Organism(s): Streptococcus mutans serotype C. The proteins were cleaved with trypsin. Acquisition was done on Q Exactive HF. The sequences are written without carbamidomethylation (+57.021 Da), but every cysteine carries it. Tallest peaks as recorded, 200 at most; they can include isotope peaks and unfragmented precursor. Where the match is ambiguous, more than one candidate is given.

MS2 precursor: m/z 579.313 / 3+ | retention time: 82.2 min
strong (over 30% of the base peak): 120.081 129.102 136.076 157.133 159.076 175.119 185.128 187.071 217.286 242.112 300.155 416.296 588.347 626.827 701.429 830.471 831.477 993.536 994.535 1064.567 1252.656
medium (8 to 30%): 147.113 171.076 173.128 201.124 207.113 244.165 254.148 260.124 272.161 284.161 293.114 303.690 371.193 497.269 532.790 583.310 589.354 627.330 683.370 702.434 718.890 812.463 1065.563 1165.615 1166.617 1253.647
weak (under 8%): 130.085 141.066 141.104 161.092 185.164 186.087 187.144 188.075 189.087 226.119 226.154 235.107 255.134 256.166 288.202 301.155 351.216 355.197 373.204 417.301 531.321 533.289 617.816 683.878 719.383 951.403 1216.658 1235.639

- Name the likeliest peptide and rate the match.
  DALAISTAYELGDKIR
Certainty: 0.99
Alternatives: nothing close

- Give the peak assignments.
  136.08  immonium Y
157.13  internal-AL-CO
159.08  a2+
161.09  internal-ST-CO
171.08  internal-ST-H2O
173.13  internal-IS-CO
175.12  y1+
185.13  internal-AL
187.07  b2+
188.08  b2+ iso1
189.09  internal-ST
201.12  internal-IS
207.11  internal-AY-CO
235.11  internal-AY
242.11  internal-STA-H2O
256.17  internal-ALA
260.12  internal-STA
272.16  a3+
288.20  y2+
293.11  internal-YE
300.16  b3+
301.16  b3+ iso1
351.22  y6++
371.19  b4+
416.30  y3+
417.30  y3+ iso1
497.27  y8++
531.32  y4+
532.79  y9++
533.29  y9++ iso1
583.31  y10++
588.35  y5+
589.35  y5+ iso1
617.82  y11-H2O++
626.83  y11++
627.33  y11++ iso1
683.37  y12++
683.88  y12++ iso1
701.43  y6+
702.43  y6+ iso1
718.89  y13++
812.46  y7-H2O+
830.47  y7+
831.48  y7+ iso1
993.54  y8+
994.54  y8+ iso1
1064.57  y9+
1065.56  y9+ iso1
1165.62  y10+
1166.62  y10+ iso1
1235.64  y11-NH3+
1252.66  y11+

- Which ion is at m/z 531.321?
  That peak, m/z 531.321, is y4+: the last 4 residues (DKIR), charge 1+.

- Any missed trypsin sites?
  1, on the C-terminal side of K14.